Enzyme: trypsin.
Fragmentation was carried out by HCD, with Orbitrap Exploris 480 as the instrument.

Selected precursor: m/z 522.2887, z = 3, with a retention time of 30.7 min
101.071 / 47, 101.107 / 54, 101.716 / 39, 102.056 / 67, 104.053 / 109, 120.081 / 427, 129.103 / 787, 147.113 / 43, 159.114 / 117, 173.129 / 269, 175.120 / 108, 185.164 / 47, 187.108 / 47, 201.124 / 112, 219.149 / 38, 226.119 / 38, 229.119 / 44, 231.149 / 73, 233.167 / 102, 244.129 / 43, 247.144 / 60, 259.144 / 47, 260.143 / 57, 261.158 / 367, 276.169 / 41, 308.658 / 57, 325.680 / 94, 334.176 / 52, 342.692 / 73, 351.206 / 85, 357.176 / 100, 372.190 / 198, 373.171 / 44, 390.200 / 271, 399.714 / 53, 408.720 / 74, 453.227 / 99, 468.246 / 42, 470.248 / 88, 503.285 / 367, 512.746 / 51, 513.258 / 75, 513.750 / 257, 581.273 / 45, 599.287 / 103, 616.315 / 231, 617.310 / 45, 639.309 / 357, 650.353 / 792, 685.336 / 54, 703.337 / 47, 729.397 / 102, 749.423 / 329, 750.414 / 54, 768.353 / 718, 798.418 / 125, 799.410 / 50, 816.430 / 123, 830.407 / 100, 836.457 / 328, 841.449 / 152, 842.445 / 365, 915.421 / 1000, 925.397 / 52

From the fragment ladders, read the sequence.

The precursor m/z of 522.2887 at charge 3+ translates to a neutral mass of 1563.844 Da.

Reading from the C-terminal end, the y series starts at water plus a proton (19.018):
y1 147.113: +128.095 = K
y2 261.158: +114.045 = N
y3 390.200: +129.042 = E
y4 503.285: +113.085 = L/I
y5 650.353: +147.068 = F
y6 749.423: +99.070 = V
y7 836.457: +87.034 = S
Going from the last y ion to the whole peptide (MH+): 728.39 = a gap (residues unknown)

For the b series, read from the N-terminus and start from a proton (1.007):
b2 260.143: +259.136 = possibly K + M (order not shown)
b(n) 616.315: +356.172 = a gap (residues unknown)
b(n) 729.397: +113.082 = L/I
b(n) 816.430: +87.033 = S

What the steps support is <259.136><356.172>LSVFLENK; they leave the rest open. Read L as L or I.

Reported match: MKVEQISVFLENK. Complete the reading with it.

259.136: MK, 259.135 by calculation
356.172: VEQ, 356.170 by calculation
Whole peptide: calculated 1563.833 Da, measured 1563.844.

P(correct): 0.99
Ion assignments: 650.353 (y5), 129.103 (y1-18), 120.081 (F immonium), 261.158 (y2), 503.285 (y4), 749.423 (y6), 836.457 (y7), 390.200 (y3), 173.129 (int(IS-28)), 616.315 (b5), 372.190 (y3-18), 798.418 (b7-18), 816.430 (b7), 159.114 (int(SV-28)), 201.124 (int(IS)), 104.053 (M immonium), 599.287 (b5-17), 729.397 (b6), 357.176 (int(VEQ)), 325.680 (y5(2+)), 470.248 (b4-18), 408.720 (b7(2+)), 102.056 (E immonium), 247.144 (int(VF)), 260.143 (b2), 308.658 (b5(2+)), 101.107 (K immonium), 399.714 (b7-18(2+)), 334.176 (int(SVF)), 799.410 (b7-17), 187.108 (int(SV)), 101.071 (Q immonium), 229.119 (int(VE)), 373.171 (y3-17), 147.113 (y1), 244.129 (y2-17), 219.149 (int(VF-28))
Probable co-eluting peptide: KFEWMFR [z=2] - 175.120 (y1), 276.169 (b2), 453.227 (y3), 639.309 (y4), 768.353 (y5), 915.421 (y6)